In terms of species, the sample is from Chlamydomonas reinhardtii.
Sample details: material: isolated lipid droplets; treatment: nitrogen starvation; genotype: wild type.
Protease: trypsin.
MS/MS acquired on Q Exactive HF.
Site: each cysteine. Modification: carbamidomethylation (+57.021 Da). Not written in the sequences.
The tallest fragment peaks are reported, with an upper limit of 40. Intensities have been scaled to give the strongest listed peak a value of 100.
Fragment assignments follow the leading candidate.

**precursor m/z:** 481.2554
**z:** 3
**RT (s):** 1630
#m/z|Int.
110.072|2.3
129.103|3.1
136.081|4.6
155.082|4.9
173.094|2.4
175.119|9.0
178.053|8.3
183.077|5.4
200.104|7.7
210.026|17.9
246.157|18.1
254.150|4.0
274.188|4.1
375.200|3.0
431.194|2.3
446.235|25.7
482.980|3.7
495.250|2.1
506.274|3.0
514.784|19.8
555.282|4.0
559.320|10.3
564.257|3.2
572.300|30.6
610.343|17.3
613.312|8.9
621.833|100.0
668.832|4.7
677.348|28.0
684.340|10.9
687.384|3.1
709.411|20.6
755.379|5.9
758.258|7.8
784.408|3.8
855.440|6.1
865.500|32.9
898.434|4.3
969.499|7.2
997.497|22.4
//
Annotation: y1 +R (175.119) | y2 +A (246.157) | y3 +E (375.200) | y4 +A (446.235) | y5 +L (559.320) | y6 +Q (687.384) | y9(2+) +RAN (514.784) | y10(2+) +D (572.300) | y11(2+) +V (621.833) | b2 +AQ (200.104) | b7 (755.379) | y7-NH3 (784.408) | y8-NH3 (855.440) | y9-NH3(2+) (506.274) | y11-NH3(2+) (613.312) | y12-NH3(2+) (677.348) | b2-NH3 (183.077)
Proposed sequence: AQVDRANQLAEAR (very high)
Modified residues: none
Elemental formula: C58H100N22O21
Cleavages seen: 9 of 12
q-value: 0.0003
Measured neutral mass: 1440.744 Da
Stretches of unproven order: A1-Q2, R5-N7